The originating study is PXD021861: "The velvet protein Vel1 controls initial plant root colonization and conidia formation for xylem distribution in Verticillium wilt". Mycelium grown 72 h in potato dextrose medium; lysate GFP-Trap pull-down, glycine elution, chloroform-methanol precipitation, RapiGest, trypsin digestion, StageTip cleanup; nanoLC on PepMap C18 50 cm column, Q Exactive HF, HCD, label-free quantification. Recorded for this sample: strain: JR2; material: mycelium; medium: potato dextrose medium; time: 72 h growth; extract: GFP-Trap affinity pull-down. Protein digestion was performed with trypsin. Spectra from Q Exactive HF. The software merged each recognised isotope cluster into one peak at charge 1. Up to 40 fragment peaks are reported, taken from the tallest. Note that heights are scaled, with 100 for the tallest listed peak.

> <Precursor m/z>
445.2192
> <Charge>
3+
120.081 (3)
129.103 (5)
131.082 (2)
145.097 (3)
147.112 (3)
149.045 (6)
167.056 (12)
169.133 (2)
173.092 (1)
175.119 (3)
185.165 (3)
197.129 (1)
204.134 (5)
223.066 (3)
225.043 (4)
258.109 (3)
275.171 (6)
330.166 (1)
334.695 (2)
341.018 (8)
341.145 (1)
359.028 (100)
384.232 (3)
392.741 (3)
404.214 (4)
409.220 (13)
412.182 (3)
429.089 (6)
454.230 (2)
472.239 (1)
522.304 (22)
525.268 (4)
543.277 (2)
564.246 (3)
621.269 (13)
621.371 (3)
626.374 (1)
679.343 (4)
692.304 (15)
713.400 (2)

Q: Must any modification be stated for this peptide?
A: Yes, it is modified: carbamidomethylation on C10.

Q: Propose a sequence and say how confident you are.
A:
#1 ATLDAAVAGC[Carbamidomethyl]EAGK [99%]

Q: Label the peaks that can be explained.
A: 147.112 (y1) | 204.134 (y2) | 275.171 (y3) | 404.214 (y4) | 564.246 (y5) | 621.269 (y6) | 692.304 (y7) | 173.092 (b2) | 472.239 (b5) | 543.277 (b6) | 129.103 (y1-H2O) | 454.230 (b5-H2O) | 525.268 (b6-H2O) | 145.097 (a2) | 258.109 (internal DAA) | 330.166 (internal TLD)

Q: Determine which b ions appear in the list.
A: b2, b5 and b6.

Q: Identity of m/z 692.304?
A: That peak, m/z 692.304, is y7: the last 7 residues (AGCEAGK), charge 1+.

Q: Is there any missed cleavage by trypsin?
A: The peptide contains none.

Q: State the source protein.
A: Phosphoglycerate kinase (BJF96_g5178, A0AA44WH10), residues 354 to 367; it is shared, with other genes numbering 1.